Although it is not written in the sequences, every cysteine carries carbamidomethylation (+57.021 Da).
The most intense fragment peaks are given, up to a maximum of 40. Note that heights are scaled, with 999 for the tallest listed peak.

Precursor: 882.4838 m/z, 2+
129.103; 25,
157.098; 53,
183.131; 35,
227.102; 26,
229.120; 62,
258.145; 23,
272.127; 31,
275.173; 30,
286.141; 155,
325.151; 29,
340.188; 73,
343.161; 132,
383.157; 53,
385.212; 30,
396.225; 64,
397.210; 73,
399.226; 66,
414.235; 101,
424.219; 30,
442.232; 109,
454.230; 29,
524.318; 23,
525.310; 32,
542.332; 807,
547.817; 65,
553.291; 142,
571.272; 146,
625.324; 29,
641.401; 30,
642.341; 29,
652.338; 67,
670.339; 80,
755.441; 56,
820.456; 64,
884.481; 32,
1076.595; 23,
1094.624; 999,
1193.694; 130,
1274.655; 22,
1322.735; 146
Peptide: GDLGVEVPLENVPGIQK
Confidence in the match: secure, 99%
Chemical formula: C78H130N20O26; Precursor error: +3.7 ppm; Backbone bonds with an ion: 10 of 16; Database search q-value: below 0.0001; Source protein: Pyruvate kinase (pyk, Q57BD3); Location: 242-258; Species: Brucella abortus; Precursor neutral mass: 1762.953 Da; Order not fixed by the main ion series: G1-L3, P8-L9, P13-I15, Q16-K17
Fragment ions:
275.173	y2
542.332	y5
641.401	y6
755.441	y7
884.481	y8
1094.624	y10
547.817	y10++
1193.694	y11
1322.735	y12
286.141	b3
343.161	b4
442.232	b5
571.272	b6
670.339	b7
129.103	y1-H2O
525.310	y5-NH3
325.151	b4-H2O
424.219	b5-H2O
652.338	b7-H2O
258.145	a3
414.235	a5
157.098	GV internal
229.120	DL internal
340.188	PLE internal
385.212	DLGV internal
396.225	PGIQ internal
399.226	LGVE internal
454.230	PLEN internal

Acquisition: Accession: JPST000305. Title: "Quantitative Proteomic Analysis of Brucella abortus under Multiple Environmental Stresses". Origin (species): Brucella abortus. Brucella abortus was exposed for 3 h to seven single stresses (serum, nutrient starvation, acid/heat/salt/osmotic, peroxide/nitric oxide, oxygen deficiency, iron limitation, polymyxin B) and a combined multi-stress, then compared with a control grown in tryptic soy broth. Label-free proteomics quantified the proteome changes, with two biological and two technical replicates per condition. Experimental condition: strain: 104-M; material: cells. Digestion: trypsin. Tandem mass spectra were obtained on Q Exactive.